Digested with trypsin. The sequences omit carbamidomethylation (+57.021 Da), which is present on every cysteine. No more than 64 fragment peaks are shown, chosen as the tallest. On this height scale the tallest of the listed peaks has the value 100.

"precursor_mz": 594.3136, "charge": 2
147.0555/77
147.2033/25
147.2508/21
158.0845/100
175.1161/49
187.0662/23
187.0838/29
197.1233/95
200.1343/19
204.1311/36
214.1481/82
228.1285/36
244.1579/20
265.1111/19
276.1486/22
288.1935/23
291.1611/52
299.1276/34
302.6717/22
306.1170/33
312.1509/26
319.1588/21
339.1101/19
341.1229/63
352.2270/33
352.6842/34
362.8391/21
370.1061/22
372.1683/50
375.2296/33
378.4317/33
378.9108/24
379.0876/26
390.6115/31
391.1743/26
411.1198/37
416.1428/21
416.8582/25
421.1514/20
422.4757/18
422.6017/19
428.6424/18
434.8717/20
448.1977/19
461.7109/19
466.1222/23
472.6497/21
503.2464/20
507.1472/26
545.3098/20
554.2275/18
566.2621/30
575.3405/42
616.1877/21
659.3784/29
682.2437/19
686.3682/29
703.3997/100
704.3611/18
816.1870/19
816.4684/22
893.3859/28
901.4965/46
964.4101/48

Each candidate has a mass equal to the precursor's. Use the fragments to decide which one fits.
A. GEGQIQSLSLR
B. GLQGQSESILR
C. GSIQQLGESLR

A - GEGQIQSLSLR. Matched ions (b and y): 7 for A, 2 for B and 3 for C.

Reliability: confident, 99%
Assignments:
703.3997 → y6+
158.0845 → y1-NH3+
175.1161 → y1+
575.3405 → y5+
375.2296 → y3+
686.3682 → y6-NH3+
288.1935 → y2+
187.0662 → b2+
816.4684 → y7+